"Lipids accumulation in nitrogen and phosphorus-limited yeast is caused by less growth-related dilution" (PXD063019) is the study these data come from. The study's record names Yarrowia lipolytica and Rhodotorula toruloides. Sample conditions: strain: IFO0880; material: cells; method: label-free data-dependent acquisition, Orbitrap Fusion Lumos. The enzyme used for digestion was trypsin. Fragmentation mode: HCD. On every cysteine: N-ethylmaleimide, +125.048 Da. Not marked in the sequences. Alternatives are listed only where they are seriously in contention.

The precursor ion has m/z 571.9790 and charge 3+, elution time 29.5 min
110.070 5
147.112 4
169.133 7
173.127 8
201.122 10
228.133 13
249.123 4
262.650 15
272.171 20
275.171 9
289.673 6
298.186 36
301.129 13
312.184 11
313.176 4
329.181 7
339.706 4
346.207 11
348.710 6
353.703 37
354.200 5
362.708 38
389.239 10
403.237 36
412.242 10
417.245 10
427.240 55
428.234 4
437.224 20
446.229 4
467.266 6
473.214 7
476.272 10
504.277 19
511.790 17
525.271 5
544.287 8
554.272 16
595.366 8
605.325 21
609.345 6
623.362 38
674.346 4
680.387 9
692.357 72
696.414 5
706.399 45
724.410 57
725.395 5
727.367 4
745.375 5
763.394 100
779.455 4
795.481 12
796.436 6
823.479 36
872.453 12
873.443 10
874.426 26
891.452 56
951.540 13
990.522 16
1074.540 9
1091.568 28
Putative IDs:
1. GRVNPVTVQASTSAAGAK (secure)
Chemical formula: C71H124N24O25
Cleavages seen: 13 of 17
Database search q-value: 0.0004
Source protein: Sorting nexin-3 (FGENESH: predicted gene_4.9, A0A0K3CCS2)
Position in protein: 79-96
Organism: Rhodotorula toruloides
Order taken from the database: G1-N4, G16-A17
Interpreted peaks:
110.070 5 ?
147.112 4 y1
169.133 7 ?
173.127 8 ?
201.122 10 y2-NH3
228.133 13 VQ internal
249.123 4 ?
262.650 15 b5(2+)
272.171 20 ?
275.171 9 y3
289.673 6 ?
298.186 36 ?
301.129 13 ?
312.184 11 b6(2+)
313.176 4 ?
329.181 7 y4-NH3
339.706 4 ?
346.207 11 y4
348.710 6 ?
353.703 37 b7-H2O(2+)
354.200 5 ?
362.708 38 b7(2+)
389.239 10 ?
403.237 36 b8-H2O(2+)
412.242 10 b8(2+)
417.245 10 y5
427.240 55 b4
428.234 4 ?
437.224 20 y10-H2O(2+)
446.229 4 y10(2+)
467.266 6 b9-H2O(2+)
473.214 7 ?
476.272 10 b9(2+)
504.277 19 y6
511.790 17 b10(2+)
525.271 5 ?
544.287 8 ?
554.272 16 ?
595.366 8 a6
605.325 21 y7
609.345 6 ?
623.362 38 b6
674.346 4 y8-H2O
680.387 9 ?
692.357 72 y8
696.414 5 a7
706.399 45 b7-H2O
724.410 57 b7
725.395 5 ?
727.367 4 ?
745.375 5 ?
763.394 100 y9
779.455 4 ?
795.481 12 a8
796.436 6 ?
823.479 36 b8
872.453 12 ?
873.443 10 y10-H2O
874.426 26 y10-NH3
891.452 56 y10
951.540 13 b9
990.522 16 y11
1074.540 9 y12-NH3
1091.568 28 y12